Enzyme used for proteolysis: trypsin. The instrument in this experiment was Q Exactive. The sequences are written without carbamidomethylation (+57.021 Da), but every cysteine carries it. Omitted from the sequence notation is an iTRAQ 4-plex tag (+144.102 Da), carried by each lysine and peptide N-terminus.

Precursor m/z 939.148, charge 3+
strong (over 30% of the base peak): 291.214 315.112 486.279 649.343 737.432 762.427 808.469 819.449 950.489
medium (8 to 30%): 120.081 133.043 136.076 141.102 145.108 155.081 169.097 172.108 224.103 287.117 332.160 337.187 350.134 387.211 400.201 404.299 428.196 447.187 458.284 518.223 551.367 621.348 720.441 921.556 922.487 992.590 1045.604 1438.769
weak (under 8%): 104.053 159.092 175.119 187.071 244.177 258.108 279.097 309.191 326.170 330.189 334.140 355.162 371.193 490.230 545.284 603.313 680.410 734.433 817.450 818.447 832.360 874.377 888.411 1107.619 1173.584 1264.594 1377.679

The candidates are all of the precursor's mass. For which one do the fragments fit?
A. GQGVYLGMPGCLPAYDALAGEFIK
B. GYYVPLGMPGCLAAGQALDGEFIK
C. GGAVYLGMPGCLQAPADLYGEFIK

It is A, GQGVYLGMPGCLPAYDALAGEFIK. Matches among the b and y ions: 19 for A, 5 for B and 7 for C.

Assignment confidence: confident
Peak assignments: y1 = 291.214 | y2 = 404.299 | y3 = 551.367 | y4 = 680.410 | y5 = 737.432 | y6 = 808.469 | y7 = 921.556 | y8 = 992.590 | y9 = 1107.619 | y12 = 1438.769 | b2 = 330.189 | b3 = 387.211 | b4 = 486.279 | b5 = 649.343 | b6 = 762.427 | b7 = 819.449 | b8 = 950.489 | b11 = 1264.594 | b12 = 1377.679 | a4 = 458.284 | a5 = 621.348 | a6 = 734.433 | internal PA-CO = 141.102 | internal PG = 155.081 | internal PA = 169.097 | internal DA = 187.071 | internal AGE = 258.108 | internal YD = 279.097 | internal PGC = 315.112 | internal PAY = 332.160 | internal GEF = 334.140 | internal AYD = 350.134 | internal DALA = 371.193 | internal PGCL = 428.196 | internal PAYD = 447.187 | internal PAYDA = 518.223 | imm M = 104.053 | imm F = 120.081 | imm C(cam) = 133.043 | imm Y = 136.076 | cleaved tag = 145.108